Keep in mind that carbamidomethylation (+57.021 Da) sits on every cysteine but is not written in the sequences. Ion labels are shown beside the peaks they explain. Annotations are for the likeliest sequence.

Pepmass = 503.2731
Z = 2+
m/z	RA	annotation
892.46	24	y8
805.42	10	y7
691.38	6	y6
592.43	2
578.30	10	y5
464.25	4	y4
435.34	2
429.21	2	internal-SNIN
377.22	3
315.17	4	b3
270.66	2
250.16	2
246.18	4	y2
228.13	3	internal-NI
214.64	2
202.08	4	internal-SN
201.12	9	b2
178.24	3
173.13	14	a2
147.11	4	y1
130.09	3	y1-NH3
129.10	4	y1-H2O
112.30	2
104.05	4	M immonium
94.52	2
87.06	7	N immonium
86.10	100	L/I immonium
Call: ISNINAM[Oxidation]VK [99%]
Formula: C42H76N12O14S
Share of listed intensity explained: 91%
Bond coverage: 7 of 8
Precursor neutral mass: 1004.532 Da
Residues the ladder does not order: A6-M7

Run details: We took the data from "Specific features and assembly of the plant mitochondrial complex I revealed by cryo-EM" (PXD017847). Organism(s): Brassica oleracea var. botrytis. Spectra were acquired on Q Exactive.